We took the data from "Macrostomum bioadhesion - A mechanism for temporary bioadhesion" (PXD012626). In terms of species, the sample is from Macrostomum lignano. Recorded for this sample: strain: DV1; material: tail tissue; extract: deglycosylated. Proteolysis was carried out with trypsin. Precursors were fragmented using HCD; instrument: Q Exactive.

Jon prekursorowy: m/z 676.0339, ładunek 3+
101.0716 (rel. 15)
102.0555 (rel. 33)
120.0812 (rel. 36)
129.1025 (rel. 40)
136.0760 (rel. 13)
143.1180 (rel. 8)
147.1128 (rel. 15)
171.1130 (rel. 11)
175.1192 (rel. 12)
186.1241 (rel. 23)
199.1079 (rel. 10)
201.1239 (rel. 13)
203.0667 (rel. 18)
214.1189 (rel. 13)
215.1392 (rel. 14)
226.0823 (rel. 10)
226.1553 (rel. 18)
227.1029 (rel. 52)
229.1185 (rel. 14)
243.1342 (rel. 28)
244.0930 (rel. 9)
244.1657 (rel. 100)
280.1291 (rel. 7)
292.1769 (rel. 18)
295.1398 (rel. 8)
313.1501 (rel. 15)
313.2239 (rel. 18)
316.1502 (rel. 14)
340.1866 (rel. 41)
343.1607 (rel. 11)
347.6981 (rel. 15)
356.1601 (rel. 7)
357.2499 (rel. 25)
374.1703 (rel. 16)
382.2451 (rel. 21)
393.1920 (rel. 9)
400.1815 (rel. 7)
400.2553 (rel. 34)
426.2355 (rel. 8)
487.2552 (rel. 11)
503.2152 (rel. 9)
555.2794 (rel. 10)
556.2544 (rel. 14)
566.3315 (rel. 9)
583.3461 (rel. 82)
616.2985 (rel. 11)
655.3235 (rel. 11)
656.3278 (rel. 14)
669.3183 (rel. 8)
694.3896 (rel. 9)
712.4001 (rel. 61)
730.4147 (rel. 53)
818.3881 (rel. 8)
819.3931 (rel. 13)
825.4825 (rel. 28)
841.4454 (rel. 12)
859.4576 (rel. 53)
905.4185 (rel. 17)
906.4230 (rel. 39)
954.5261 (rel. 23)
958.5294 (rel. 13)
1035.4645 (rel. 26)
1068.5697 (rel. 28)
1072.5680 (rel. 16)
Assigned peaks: 147.1128 y1, 244.1657 y2, 357.2499 y3, 583.3461 y5, 292.1769 y5++, 730.4147 y6, 859.4576 y7, 958.5294 y8, 1072.5680 y9, 313.2239 b3, 400.2553 b4, 712.4001 b7, 825.4825 b8, 954.5261 b9, 1068.5697 b10, 129.1025 y1-H2O, 226.1553 y2-H2O, 841.4454 y7-H2O, 382.2451 b4-H2O, 566.3315 b6-H2O, 694.3896 b7-H2O, 347.6981 b7-H2O++, 186.1241 int(NV-CO), 199.1079 int(PE-CO), 201.1239 int(LS), 214.1189 int(NV), 215.1392 int(LE-CO), 226.0823 int(EN-H2O), 227.1029 int(PE), 229.1185 int(VE), 243.1342 int(LE), 244.0930 int(EN), 295.1398 int(PSQ-H2O), 313.1501 int(PSQ), 340.1866 int(PEL), 343.1607 int(ENV), 356.1601 int(EFP-H2O), 374.1703 int(EFP), 400.1815 int(SPSQ), 426.2355 int(PSQL), 487.2552 int(FPEL), 503.2152 int(EFPE), 555.2794 int(PSQLE), 669.3183 int(PSQLEN), 101.0716 immonium Q, 102.0555 immonium E, 120.0812 immonium F
Best hit: KALSPSQLENVEFPELPK
Estimated probability: 0.99
Theoretical neutral mass: 2025.0783 Da
Matched intensity: 82%
Order not shown by the fragments: K1-L3, P5-Q7, P14-E15